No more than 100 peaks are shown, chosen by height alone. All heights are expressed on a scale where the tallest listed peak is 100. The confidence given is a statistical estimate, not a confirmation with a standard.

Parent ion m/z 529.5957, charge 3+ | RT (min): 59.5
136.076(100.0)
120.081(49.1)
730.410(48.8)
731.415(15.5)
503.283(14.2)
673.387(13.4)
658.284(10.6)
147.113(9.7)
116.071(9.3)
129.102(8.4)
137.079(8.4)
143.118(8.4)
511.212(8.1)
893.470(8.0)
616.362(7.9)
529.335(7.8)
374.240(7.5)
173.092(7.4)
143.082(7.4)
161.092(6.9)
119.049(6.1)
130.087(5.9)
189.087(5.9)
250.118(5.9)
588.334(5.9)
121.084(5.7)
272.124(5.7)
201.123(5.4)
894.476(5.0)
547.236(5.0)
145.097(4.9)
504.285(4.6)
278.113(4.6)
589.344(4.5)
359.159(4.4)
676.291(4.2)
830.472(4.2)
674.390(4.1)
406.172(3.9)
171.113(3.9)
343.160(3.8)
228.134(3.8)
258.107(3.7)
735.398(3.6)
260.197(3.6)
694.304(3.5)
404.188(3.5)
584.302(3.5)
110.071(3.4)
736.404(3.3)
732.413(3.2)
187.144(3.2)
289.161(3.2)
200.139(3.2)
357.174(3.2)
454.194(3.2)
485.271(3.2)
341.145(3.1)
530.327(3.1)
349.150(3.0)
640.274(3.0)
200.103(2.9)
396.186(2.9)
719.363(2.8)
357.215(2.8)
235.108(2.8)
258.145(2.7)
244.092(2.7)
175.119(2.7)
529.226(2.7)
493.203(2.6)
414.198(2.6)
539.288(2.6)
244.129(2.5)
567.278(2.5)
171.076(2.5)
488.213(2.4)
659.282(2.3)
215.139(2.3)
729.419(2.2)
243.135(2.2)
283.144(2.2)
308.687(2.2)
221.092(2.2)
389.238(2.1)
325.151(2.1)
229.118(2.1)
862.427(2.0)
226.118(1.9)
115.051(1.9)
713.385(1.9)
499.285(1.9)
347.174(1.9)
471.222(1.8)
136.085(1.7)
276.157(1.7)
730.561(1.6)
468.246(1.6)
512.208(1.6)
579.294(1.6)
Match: STTAADFYGGLENLK (very strong, 99%)
Modified residues: none
Elemental formula: C70H107N17O25
Precursor error: +1.8 ppm
Bonds covered: 10 of 14
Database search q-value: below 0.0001
Annotation: 136.076 Y immonium | 120.081 F immonium | 730.410 y7 | 731.415 y7 M+1 | 503.283 y4 | 673.387 y6 | 147.113 y1 | 129.102 y1-18 | 137.079 Y immonium M+1 | 143.118 int GL-28 | 893.470 y8 | 616.362 y5 | 374.240 y3 | 173.092 int TA | 143.082 int AA | 161.092 a2 | 130.087 y1-17 | 189.087 b2 | 121.084 F immonium M+1 | 272.124 b3-18 | 894.476 y8 M+1 | 547.236 b6 | 145.097 int TA-28 | 504.285 y4 M+1 | 278.113 int YGG | 359.159 int TAAD | 676.291 b7-18 | 674.390 y6 M+1 | 171.113 int GL | 343.160 b4-18 | 228.134 int NL | 258.107 int AAD | 260.197 y2 | 694.304 b7 | 732.413 y7 M+2 | 200.139 int NL-28 | 357.174 int LEN | 485.271 y4-18 | 357.215 y3-17 | 244.092 int EN | 414.198 b5-18 | 244.129 int TAA | 171.076 b2-18 | 215.139 int LE-28 | 243.135 int LE | 308.687 y5^2 | 221.092 int YG | 226.118 int TAA-18 | 115.051 int GG | 713.385 y7-17

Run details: This one is from Maribacter sp. MAR_2009_72. Conditions of this sample: strain: MAR_2009_72 (DSM 29384); material: cells; medium: HaHa_100V with 0.3 g/L casamino acids; treatment: galactose; dose: 2 g/L; time: harvest at OD600 0.25. Digestion of the proteins employed trypsin. The instrument in this experiment was Q Exactive HF; ions were fragmented by HCD.